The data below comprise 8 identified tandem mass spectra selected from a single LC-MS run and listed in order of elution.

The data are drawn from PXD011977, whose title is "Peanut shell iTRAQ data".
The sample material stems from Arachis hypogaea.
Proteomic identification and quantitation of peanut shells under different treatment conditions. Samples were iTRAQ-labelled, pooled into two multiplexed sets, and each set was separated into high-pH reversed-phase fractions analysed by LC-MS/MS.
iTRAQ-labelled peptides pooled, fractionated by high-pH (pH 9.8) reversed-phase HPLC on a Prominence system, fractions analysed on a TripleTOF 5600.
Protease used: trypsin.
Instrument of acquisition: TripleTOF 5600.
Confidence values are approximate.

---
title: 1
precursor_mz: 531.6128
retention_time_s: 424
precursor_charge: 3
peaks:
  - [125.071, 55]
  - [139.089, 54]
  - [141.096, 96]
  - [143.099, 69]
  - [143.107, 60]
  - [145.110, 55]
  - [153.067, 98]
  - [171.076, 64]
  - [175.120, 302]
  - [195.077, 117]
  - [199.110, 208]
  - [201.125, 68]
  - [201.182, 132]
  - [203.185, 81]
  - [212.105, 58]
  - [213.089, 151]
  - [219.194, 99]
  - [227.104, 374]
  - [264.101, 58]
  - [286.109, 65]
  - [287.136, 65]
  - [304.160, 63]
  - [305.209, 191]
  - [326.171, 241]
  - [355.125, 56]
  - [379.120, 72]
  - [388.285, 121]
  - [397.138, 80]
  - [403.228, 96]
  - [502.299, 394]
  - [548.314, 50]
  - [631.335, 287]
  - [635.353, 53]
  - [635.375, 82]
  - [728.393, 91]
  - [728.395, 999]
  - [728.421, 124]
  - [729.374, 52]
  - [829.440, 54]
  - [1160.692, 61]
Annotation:
* 728.395 = y6+
* 502.299 = y4+
* 227.104 = PE internal
* 175.120 = y1+
* 631.335 = y5+
* 326.171 = PEV internal
* 213.089 = b2-H2O+
* 403.228 = y3+
* 287.136 = y2-NH3+
* 304.160 = y2+
* 1160.692 = y7+
First choice: (ac)-STSDK(itraq8)PEVVER
Probability correct: 99%

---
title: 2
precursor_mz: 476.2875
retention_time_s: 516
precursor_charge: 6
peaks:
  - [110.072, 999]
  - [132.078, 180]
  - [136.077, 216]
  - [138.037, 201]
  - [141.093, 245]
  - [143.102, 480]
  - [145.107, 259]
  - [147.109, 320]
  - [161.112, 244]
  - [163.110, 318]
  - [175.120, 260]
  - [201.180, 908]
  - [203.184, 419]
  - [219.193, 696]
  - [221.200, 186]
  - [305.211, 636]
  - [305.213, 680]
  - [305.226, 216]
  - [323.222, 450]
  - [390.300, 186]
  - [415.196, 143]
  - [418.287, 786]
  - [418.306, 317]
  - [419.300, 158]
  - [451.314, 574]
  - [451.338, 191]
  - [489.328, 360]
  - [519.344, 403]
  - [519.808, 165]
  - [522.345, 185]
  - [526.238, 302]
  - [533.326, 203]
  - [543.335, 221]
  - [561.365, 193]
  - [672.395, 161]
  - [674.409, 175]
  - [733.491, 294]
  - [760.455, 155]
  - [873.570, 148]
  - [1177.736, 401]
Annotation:
* 418.287 = b1+
* 305.211 = cleaved tag
* 451.314 = y1+
* 519.344 = y4++
* 1177.736 = b6+
* 489.328 = b2+
* 390.300 = a1+
* 674.409 = b4+
First choice: (itraq8)-IAQGAK(itraq8)PGEGGQLPGK(itraq8)K(itraq8)
Probability correct: 90%

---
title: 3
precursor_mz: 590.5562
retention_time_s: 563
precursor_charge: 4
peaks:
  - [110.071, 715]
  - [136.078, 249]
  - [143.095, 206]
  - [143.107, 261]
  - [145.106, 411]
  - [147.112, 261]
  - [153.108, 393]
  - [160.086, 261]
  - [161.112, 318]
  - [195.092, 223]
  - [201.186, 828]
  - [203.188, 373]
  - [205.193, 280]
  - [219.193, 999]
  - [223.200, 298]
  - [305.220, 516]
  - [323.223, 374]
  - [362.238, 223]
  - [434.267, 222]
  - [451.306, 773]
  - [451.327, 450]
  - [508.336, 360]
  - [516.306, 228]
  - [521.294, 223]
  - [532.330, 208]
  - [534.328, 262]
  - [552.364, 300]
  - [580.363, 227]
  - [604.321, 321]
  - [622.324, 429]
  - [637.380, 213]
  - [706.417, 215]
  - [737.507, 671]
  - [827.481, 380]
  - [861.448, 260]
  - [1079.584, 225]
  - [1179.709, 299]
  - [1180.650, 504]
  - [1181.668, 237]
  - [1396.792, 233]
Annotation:
* 622.324 = b3+
* 508.336 = y2+
* 604.321 = b3-H2O+
* 1079.584 = y8+
* 521.294 = b2+
First choice: (itraq8)-SETVAETEESNVSSPGK(itraq8)
Probability correct: 90%

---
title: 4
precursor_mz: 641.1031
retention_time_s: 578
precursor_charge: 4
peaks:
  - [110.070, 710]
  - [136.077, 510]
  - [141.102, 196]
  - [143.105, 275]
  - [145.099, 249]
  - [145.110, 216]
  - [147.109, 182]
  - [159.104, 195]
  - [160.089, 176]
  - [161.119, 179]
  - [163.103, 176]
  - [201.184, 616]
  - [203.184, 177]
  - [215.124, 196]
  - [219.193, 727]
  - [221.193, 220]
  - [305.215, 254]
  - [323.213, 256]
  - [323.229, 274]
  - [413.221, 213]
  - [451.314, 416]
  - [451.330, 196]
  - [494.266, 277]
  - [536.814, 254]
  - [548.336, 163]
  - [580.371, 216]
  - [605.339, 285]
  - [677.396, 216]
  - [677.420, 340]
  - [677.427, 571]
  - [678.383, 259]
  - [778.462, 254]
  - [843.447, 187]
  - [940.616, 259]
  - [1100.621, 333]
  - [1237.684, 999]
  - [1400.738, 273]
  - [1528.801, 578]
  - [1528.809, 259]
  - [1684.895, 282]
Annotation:
* 1237.684 = b7+
* 110.070 = H immonium
* 1528.801 = b9+
* 136.077 = Y immonium
* 451.314 = y1+
* 677.420 = y3+
* 1100.621 = b6+
* 1684.895 = b11+
* 494.266 = b5++
* 1400.738 = b8+
* 305.215 = cleaved tag
* 778.462 = y4+
* 580.371 = y2+
First choice: (itraq8)-HERPYLHYQVGVTPEK(itraq8)
Probability correct: 99%

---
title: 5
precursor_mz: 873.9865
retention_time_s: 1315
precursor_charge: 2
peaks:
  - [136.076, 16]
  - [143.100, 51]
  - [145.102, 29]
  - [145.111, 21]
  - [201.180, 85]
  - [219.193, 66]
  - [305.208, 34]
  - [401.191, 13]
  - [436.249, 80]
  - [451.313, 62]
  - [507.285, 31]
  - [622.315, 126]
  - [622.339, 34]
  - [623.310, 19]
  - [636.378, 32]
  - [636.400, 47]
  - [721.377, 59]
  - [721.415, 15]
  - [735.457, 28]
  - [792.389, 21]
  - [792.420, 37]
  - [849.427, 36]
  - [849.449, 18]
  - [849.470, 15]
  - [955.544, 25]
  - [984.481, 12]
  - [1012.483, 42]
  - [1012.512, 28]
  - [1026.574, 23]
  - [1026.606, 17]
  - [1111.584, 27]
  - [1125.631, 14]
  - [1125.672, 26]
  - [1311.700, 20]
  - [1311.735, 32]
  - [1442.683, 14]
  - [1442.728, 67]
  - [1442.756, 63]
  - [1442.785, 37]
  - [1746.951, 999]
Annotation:
* 1746.951 = precursor+
* 622.315 = b3+
* 436.249 = b1+
* 451.313 = y1+
* 721.377 = b4+
* 636.400 = y3+
* 792.420 = b5+
* 1311.735 = y10+
* 507.285 = b2+
* 735.457 = y4+
* 1012.512 = b7+
* 1111.584 = b8+
* 1125.672 = y8+
* 955.544 = y6+
* 1026.574 = y7+
* 849.449 = b6+
* 136.076 = Y immonium
First choice: (itraq8)-MADVAGYVGQK(itraq8)
Probability correct: 99%

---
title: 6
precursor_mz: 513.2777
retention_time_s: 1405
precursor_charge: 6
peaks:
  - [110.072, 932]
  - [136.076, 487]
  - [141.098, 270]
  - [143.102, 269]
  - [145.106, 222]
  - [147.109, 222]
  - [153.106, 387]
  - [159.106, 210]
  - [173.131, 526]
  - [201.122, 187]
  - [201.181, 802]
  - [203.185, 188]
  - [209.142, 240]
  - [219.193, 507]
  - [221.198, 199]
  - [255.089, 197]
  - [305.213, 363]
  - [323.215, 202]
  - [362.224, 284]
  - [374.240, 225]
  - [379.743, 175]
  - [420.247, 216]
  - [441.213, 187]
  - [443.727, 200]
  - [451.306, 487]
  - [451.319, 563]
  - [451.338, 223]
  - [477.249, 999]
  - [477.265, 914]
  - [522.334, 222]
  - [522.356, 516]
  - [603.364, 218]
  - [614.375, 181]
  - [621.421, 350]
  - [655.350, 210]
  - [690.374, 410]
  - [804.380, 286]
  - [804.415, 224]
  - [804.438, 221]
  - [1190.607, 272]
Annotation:
* 110.072 = H immonium
* 477.265 = b2+
* 451.319 = y1+
* 522.356 = y2+
* 690.374 = b4+
* 305.213 = cleaved tag
* 621.421 = y3+
* 804.415 = b5+
* 379.743 = y4++
First choice: (itraq8)-GDVNNISIGSGTNIQDNTLVHVAK(itraq8)
Probability correct: 90%

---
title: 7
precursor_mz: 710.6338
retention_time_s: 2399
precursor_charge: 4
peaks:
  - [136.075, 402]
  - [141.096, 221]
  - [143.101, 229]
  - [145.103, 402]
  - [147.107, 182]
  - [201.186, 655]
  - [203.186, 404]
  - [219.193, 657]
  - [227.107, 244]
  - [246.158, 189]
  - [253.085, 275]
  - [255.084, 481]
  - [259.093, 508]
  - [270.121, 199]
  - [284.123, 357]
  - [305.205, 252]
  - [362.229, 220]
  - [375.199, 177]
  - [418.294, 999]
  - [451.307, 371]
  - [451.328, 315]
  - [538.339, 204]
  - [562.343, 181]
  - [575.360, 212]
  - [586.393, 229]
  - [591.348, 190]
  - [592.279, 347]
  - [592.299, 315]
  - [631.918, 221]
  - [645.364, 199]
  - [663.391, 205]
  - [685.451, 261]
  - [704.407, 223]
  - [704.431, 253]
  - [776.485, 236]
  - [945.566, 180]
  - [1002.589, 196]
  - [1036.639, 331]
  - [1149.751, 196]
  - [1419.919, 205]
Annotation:
* 418.294 = b1+
* 631.918 = b6++
* 1149.751 = b5+
* 246.158 = y2+
* 375.199 = y3+
First choice: (itraq8)-IK(itraq8)GELIPEGLTSENFLDEAR
Probability correct: 90%

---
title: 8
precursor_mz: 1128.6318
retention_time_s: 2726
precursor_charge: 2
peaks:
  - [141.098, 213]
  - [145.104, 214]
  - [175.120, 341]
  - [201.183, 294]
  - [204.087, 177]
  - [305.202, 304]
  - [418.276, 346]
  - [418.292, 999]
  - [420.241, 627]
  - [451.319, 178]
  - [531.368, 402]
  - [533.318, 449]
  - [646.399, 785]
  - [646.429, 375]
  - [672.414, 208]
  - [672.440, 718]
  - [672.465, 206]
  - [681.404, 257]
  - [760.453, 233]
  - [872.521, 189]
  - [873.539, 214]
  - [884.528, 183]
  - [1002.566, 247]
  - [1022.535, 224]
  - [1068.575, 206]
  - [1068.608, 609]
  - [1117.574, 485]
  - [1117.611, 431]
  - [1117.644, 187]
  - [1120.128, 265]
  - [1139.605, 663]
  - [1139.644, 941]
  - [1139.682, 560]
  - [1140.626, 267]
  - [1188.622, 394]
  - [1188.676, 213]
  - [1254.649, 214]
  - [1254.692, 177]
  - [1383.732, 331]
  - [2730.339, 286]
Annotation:
* 418.292 = b1+
* 1139.644 = y11+
* 646.399 = b3+
* 672.440 = y6+
* 1068.608 = y10+
* 1117.611 = b7+
* 1188.622 = b8+
* 175.120 = y1+
* 1383.732 = y13+
* 1120.128 = precursor-NH3++
* 1002.566 = b6+
* 760.453 = b4+
* 873.539 = b5+
* 1254.649 = y12+
* 884.528 = y8+
First choice: (itraq8)-IIDNIEDAPSPDASLLLR
Probability correct: 99%